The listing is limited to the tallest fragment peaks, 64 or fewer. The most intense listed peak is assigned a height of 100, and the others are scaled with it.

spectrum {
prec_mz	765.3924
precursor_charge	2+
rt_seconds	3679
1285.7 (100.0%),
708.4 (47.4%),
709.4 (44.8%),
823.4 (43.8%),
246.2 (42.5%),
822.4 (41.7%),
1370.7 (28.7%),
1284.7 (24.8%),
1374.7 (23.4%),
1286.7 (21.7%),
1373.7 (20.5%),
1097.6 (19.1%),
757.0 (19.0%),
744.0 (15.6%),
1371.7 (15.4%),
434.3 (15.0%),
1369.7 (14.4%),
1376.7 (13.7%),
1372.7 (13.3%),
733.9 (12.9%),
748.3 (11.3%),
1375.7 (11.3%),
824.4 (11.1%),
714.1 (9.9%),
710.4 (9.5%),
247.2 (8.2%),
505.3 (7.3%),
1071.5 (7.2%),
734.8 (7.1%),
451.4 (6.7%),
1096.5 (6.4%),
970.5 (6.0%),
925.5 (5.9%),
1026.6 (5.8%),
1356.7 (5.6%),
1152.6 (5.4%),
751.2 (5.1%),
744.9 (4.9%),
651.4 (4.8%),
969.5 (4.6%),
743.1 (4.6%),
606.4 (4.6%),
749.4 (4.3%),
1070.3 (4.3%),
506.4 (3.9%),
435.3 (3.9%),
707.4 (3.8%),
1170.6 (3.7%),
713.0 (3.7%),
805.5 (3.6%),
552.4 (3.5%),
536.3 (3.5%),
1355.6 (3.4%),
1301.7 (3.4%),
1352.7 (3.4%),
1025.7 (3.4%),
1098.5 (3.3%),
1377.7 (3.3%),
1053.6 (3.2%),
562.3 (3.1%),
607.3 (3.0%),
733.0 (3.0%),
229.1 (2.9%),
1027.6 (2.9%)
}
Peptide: [TMTpro]-EATTDFTVDAR (prob. 99%)
Theoretical neutral mass: 1528.7694 Da
Error: +0.6 ppm
Intensity explained: 34%
Protein's organism: Rattus norvegicus
Neutral mass: 1528.770 Da
Fragment annotation: 229.1 y2-NH3; 246.2 y2; 434.3 b1; 435.3 b1 iso1; 505.3 b2; 606.4 b3; 707.4 b4; 708.4 y6; 822.4 b5; 823.4 y7; 824.4 y7 iso1; 969.5 b6; 1053.6 b7-NH3; 1096.5 y10; 1152.6 b8-NH3; 1284.7 b9; 1355.6 b10

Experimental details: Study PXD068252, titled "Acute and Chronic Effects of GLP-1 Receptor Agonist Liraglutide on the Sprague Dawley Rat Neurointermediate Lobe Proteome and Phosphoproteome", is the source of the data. Sample from Rattus norvegicus. Sample details: material: neurointermediate lobe of pituitary; strain: Sprague Dawley; fraction: 10. enzyme=trypsin. Precursors were fragmented using CID; instrument: Orbitrap Fusion Lumos. MS2 resolution: low (0.5 m/z tolerance).